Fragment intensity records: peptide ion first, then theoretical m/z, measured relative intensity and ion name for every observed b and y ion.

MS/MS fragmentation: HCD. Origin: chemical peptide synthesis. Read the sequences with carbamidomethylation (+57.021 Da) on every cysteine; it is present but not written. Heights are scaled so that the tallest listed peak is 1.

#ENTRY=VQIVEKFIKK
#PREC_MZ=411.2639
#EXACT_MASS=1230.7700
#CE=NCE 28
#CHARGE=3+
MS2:
1) 147.113 (0.33) y1
2) 228.134 (0.50) b2
3) 268.184 (0.04) y4 2+
4) 275.208 (0.20) y2
5) 332.231 (0.04) y5 2+
6) 341.218 (0.11) b3
7) 388.292 (0.10) y3
8) 396.753 (0.09) y6 2+
9) 440.287 (0.03) b4
10) 446.287 (0.43) y7 2+
11) 502.829 (1.00) y8 2+
12) 535.360 (0.27) y4
13) 566.858 (0.37) y9 2+
14) 663.455 (0.21) y5
15) 792.498 (0.47) y6
16) 891.566 (0.34) y7
17) 1004.650 (0.01) y8
//

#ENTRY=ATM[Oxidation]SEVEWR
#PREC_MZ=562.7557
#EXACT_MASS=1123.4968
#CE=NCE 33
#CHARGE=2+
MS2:
1) 173.092 (0.13) b2
2) 175.119 (0.16) y1
3) 361.198 (0.42) y2
4) 476.713 (0.05) y7 2+
5) 490.241 (0.25) y3
6) 527.237 (0.03) y8 2+
7) 589.309 (0.40) y4
8) 718.352 (0.30) y5
9) 805.384 (1.00) y6
10) 952.419 (0.23) y7
//

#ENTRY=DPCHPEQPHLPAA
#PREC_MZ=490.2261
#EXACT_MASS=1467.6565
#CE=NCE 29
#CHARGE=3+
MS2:
1) 161.092 (0.18) y2
2) 213.087 (0.06) b2
3) 258.145 (0.78) y3
4) 368.640 (0.04) b6 2+
5) 371.229 (0.06) y4
6) 373.118 (0.07) b3
7) 432.669 (0.06) b7 2+
8) 480.251 (0.16) y9 2+
9) 508.288 (0.09) y5
10) 510.177 (0.17) b4
11) 549.725 (1.00) b9 2+
12) 605.341 (0.12) y6
13) 606.267 (0.64) b10 2+
14) 628.796 (0.15) y11 2+
15) 654.793 (0.14) b11 2+
16) 677.322 (0.11) y12 2+
17) 690.312 (0.48) b12 2+
18) 736.272 (0.03) b6
19) 864.331 (0.14) b7
20) 959.495 (0.05) y9
21) 961.383 (0.03) b8
22) 1098.442 (0.04) b9
//

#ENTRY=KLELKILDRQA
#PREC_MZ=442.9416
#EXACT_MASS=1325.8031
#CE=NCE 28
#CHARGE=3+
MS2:
1) 242.186 (0.09) b2
2) 301.666 (0.05) y5 2+
3) 306.708 (0.02) b5 2+
4) 358.208 (0.09) y6 2+
5) 363.250 (0.11) b6 2+
6) 371.229 (0.07) b3
7) 374.215 (0.12) y3
8) 419.792 (0.04) b7 2+
9) 422.256 (0.12) y7 2+
10) 477.305 (0.01) b8 2+
11) 478.798 (0.20) y8 2+
12) 484.313 (0.17) b4
13) 489.242 (0.46) y4
14) 543.319 (0.25) y9 2+
15) 555.356 (0.02) b9 2+
16) 599.861 (0.83) y10 2+
17) 602.326 (1.00) y5
18) 612.408 (0.28) b5
19) 715.410 (0.36) y6
20) 843.505 (0.06) y7
21) 956.589 (0.01) y8
//

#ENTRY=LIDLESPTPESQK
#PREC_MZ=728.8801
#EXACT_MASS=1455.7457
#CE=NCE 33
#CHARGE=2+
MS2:
1) 147.113 (0.05) y1
2) 227.175 (0.37) b2
3) 275.171 (0.03) y2
4) 342.202 (1.00) b3
5) 345.177 (0.01) y6 2+
6) 362.203 (0.23) y3
7) 393.703 (0.02) y7 2+
8) 437.219 (0.01) y8 2+
9) 455.286 (0.07) b4
10) 491.246 (0.02) y4
11) 558.283 (0.05) y10 2+
12) 584.329 (0.05) b5
13) 588.299 (0.89) y5
14) 671.361 (0.05) b6
15) 672.338 (0.01) y12 2+
16) 689.346 (0.09) y6
17) 786.399 (0.77) y7
18) 873.431 (0.93) y8
19) 1002.474 (0.46) y9
20) 1115.558 (0.20) y10
21) 1230.585 (0.69) y11
22) 1343.669 (0.02) y12
//

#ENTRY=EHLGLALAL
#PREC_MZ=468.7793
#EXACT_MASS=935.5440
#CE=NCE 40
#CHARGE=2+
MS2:
1) 132.102 (1.00) y1
2) 203.139 (0.40) y2
3) 267.109 (0.56) b2
4) 380.193 (0.43) b3
5) 437.214 (0.23) b4
6) 550.298 (0.45) b5
7) 621.336 (0.88) b6
8) 734.420 (0.16) b7
//

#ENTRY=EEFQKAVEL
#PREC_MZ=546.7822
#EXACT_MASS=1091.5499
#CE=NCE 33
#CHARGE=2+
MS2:
1) 132.102 (1.00) y1
2) 259.092 (0.44) b2
3) 261.145 (0.16) y2
4) 360.213 (0.04) y3
5) 406.161 (0.07) b3
6) 417.740 (0.04) y7 2+
7) 534.219 (0.09) b4
8) 559.345 (0.47) y5
9) 662.314 (0.07) b5
10) 687.404 (0.11) y6
11) 733.352 (0.37) b6
12) 832.420 (0.21) b7
13) 834.472 (0.25) y7
14) 961.463 (0.07) b8
//

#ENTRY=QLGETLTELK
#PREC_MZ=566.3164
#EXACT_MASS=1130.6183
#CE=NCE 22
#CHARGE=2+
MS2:
1) 147.113 (0.29) y1
2) 242.150 (0.54) b2
3) 260.197 (0.42) y2
4) 299.171 (0.03) b3
5) 352.713 (0.02) y6 2+
6) 389.239 (0.22) y3
7) 417.234 (0.03) y7 2+
8) 428.214 (0.06) b4
9) 445.745 (0.16) y8 2+
10) 490.287 (0.70) y4
11) 502.287 (0.04) y9 2+
12) 529.262 (0.01) b5
13) 603.371 (0.48) y5
14) 642.346 (0.01) b6
15) 704.419 (1.00) y6
16) 833.461 (0.07) y7
17) 890.483 (0.89) y8
18) 985.520 (0.01) b9
19) 1003.567 (0.06) y9
//

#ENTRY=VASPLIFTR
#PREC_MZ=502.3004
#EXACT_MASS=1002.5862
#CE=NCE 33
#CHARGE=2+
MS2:
1) 171.113 (0.59) b2
2) 175.119 (0.09) y1
3) 258.145 (0.16) b3
4) 276.167 (0.06) y2
5) 373.732 (0.77) y6 2+
6) 417.248 (0.19) y7 2+
7) 423.235 (0.52) y3
8) 468.282 (0.01) b5
9) 536.319 (0.96) y4
10) 649.403 (0.58) y5
11) 728.434 (0.01) b7
12) 746.456 (1.00) y6
13) 833.488 (0.80) y7
14) 904.525 (0.38) y8
//

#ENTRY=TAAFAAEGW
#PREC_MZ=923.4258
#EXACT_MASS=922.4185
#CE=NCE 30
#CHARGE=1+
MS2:
1) 173.092 (0.33) b2
2) 205.097 (0.31) y1
3) 244.129 (1.00) b3
4) 262.119 (0.51) y2
5) 391.198 (0.48) b4
6) 462.235 (0.44) b5
7) 533.272 (0.22) b6
8) 662.314 (0.09) b7
9) 680.304 (0.03) y6
//

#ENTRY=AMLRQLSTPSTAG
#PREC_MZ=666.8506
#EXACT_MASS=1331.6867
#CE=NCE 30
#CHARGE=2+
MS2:
1) 147.076 (0.09) y2
2) 203.085 (0.04) b2
3) 248.124 (0.13) y3
4) 432.209 (0.57) y5
5) 472.270 (0.04) b4
6) 533.257 (0.09) y6
7) 713.413 (0.26) b6
8) 800.445 (0.22) b7
9) 901.492 (1.00) b8
10) 1085.577 (0.13) b10
11) 1186.625 (0.04) b11
//

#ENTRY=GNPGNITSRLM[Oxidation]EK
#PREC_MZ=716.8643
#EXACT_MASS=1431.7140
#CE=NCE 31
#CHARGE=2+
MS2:
1) 147.113 (0.04) y1
2) 172.072 (0.06) b2
3) 269.124 (0.13) b3
4) 276.155 (0.03) y2
5) 326.146 (0.02) b4
6) 440.189 (0.02) b5
7) 553.273 (0.04) b6
8) 554.295 (0.04) y9 2+
9) 582.806 (0.03) y10 2+
10) 631.332 (1.00) y11 2+
11) 688.354 (0.02) y12 2+
12) 692.376 (0.01) y5
13) 779.408 (0.05) y6
14) 880.456 (0.19) y7
15) 897.454 (0.02) b9
16) 993.540 (0.07) y8
17) 1010.538 (0.02) b10
18) 1107.583 (0.05) y9
19) 1157.573 (0.02) b11
20) 1164.604 (0.05) y10
21) 1261.657 (0.06) y11
22) 1286.616 (0.02) b12
//

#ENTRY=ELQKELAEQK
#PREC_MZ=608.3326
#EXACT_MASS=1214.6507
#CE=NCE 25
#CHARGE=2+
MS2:
1) 147.113 (0.49) y1
2) 243.134 (0.30) b2
3) 275.171 (0.95) y2
4) 371.193 (0.32) b3
5) 404.214 (0.28) y3
6) 423.240 (0.07) y7 2+
7) 471.251 (0.04) b8 2+
8) 475.251 (0.58) y4
9) 487.269 (0.89) y8 2+
10) 499.287 (0.10) b4
11) 535.280 (0.03) b9 2+
12) 543.811 (0.82) y9 2+
13) 588.335 (0.57) y5
14) 628.330 (0.26) b5
15) 717.378 (0.89) y6
16) 741.414 (0.27) b6
17) 812.451 (0.24) b7
18) 845.473 (1.00) y7
19) 941.494 (0.64) b8
20) 973.531 (0.47) y8
21) 1069.552 (0.30) b9
//

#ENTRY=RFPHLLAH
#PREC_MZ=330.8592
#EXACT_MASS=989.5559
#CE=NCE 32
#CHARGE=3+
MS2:
1) 156.077 (1.00) y1
2) 227.114 (0.35) y2
3) 269.648 (0.19) b4 2+
4) 304.177 (0.42) b2
5) 326.190 (0.05) b5 2+
6) 340.198 (0.11) y3
7) 382.732 (0.02) b6 2+
8) 401.230 (0.20) b3
9) 453.282 (0.04) y4
10) 538.288 (0.34) b4
11) 651.373 (0.03) b5
//